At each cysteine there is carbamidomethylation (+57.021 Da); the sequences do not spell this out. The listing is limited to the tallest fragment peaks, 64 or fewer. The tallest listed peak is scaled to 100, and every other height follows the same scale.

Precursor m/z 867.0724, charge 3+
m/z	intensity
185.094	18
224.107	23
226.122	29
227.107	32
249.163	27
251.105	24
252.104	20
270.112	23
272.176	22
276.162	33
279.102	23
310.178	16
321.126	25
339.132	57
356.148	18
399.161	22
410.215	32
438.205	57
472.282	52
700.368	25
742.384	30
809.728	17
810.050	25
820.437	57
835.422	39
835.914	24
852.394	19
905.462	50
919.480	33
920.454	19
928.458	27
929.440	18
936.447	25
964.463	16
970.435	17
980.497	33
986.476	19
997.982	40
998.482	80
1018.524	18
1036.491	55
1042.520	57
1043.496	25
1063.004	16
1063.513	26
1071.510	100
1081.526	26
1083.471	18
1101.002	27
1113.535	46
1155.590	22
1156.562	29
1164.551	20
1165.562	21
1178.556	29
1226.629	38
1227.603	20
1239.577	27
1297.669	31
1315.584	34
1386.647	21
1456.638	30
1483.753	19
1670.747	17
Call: DGPEETDWWWAALHGQEGYVPR
ID confidence: 0.99
Monoisotopic mass: 2598.1564 Da
Mass error: +15.0 ppm
Intensity explained: 27%
Cleavages seen: 12 of 21
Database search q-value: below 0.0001
Source protein: RelA-associated inhibitor (PPP1R13L, Q8WUF5)
Protein positions: 791-812
Order taken from the database: D1-P3, T6-D7, G15-V20, P21-R22
Peak labels: 252.104 b3-H2O, 270.112 b3, 272.176 y2, 356.148 internal-PEE, 399.161 b4, 742.384 y13++, 835.422 y14++, 905.462 y8, 928.458 y15++, 1036.491 y17++, 1042.520 y9, 1101.002 y18++, 1155.590 y10, 1165.562 y19++, 1226.629 y11, 1297.669 y12, 1483.753 y13

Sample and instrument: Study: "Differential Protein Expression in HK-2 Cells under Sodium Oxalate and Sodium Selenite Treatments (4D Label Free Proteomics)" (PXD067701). Sample organism: Homo sapiens. Proteins were cut into peptides with trypsin. Peptides were fragmented with HCD and the spectra were recorded on Q Exactive.